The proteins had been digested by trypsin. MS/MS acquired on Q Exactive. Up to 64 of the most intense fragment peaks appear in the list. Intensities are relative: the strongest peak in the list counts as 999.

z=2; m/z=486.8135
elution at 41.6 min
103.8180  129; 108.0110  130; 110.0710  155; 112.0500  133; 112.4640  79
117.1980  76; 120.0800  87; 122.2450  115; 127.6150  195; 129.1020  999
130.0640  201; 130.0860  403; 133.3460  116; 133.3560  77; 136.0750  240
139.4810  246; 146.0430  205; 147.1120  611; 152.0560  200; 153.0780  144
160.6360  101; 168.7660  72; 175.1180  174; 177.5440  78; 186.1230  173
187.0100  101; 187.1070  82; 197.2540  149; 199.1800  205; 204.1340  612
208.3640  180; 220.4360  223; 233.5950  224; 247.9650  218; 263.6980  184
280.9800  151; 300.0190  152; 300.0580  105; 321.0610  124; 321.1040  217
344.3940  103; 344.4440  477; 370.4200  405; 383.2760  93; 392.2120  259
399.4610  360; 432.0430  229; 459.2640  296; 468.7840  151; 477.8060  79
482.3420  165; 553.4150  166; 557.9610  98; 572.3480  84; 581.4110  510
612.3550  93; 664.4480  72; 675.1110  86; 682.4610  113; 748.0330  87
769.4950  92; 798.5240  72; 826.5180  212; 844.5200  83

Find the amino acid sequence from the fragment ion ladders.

A precursor at m/z 486.8135 with charge 2+ means a neutral mass of 971.612 Da.

y series (read from the C-terminus; start 19.018, water plus a proton):
y1 147.1120: +128.0942 = K
y2 204.1340: +57.0220 = G
y4 392.2120: +188.0780 = possibly G + M, or S + T (order not shown)
From the last y ion to the whole peptide (MH+): 580.41 = a gap, left open

b-ion ladder, read starting at the N-terminus, from a single proton (1.007):
b? 383.2760: +382.2687 = a gap, left open
b? 482.3420: +99.0660 = V
b? 581.4110: +99.0690 = V
b? 682.4610: +101.0500 = T
b? 769.4950: +87.0340 = S
b? 826.5180: +57.0230 = G
Delta mass, final b ion to full peptide (MH+ minus water): 128.09 = K

The steps fix {382.2687}VVTSGK, where a mass stands for residues that they leave open.

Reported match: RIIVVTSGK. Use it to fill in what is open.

382.2687: RII, 382.269 by calculation
Its calculated mass is 971.613 Da, and the precursor gives 971.612.

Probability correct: 99%
Fragment matches:
* 129.10 = y1-H2O
* 130.09 = y1-NH3
* 147.11 = y1
* 186.12 = y2-H2O
* 187.11 = y2-NH3
* 204.13 = y2
* 383.28 = b3
* 392.21 = y4
* 477.81 = precursor-H2O²⁺
* 482.34 = b4
* 553.42 = a5
* 572.35 = y6-H2O
* 581.41 = b5
* 664.45 = b6-H2O
* 682.46 = b6
* 769.50 = b7
* 798.52 = y8-H2O
* 826.52 = b8